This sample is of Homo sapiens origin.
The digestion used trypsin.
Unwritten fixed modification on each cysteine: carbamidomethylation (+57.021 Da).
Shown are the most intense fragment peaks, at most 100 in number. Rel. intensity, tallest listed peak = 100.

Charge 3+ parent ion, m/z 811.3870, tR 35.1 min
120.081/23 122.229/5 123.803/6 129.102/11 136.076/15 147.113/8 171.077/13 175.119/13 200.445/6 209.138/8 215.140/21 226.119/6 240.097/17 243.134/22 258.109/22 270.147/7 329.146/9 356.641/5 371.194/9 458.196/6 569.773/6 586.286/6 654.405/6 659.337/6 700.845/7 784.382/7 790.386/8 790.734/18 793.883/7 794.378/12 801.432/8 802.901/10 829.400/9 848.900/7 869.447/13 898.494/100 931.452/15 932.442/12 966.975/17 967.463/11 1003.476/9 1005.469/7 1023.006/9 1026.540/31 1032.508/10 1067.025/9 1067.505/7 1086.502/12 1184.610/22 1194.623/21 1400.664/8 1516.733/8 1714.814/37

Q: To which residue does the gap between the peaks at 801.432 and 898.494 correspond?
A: Measured gap 97.062 versus residue mass 97.053: a match to proline (P).

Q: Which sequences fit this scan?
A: LEQEAFGAADSEGTGAPSWRPQK
Estimated confidence: very strong

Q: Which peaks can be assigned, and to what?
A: [(898.494, "y7"), (1714.814, "y17"), (1026.540, "y9"), (120.081, "Imm-F"), (243.134, "b2"), (258.109, "internal EQ"), (1184.610, "y11"), (215.140, "a2"), (240.097, "internal EQ-H2O"), (966.975, "y19++"), (931.452, "y18++"), (794.378, "y15++ isotope"), (1086.502, "y21-H2O++"), (129.102, "y1-H2O"), (829.400, "y16++"), (329.146, "internal QEA"), (371.194, "b3"), (147.113, "y1"), (801.432, "y6"), (793.883, "y15++"), (700.845, "y13++"), (848.900, "y17-H2O++"), (226.119, "internal PQ")]

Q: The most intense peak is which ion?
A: m/z 898.494: y7, the last 7 residues (PSWRPQK), charge 1+.

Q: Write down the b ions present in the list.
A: b2 and b3.

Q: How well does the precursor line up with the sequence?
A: The theoretical value, m/z 811.3874, yields a relative error of -0.5 ppm.

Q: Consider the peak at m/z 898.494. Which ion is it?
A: m/z 898.494 corresponds to y7, i.e. the last 7 residues (PSWRPQK), charge 1+.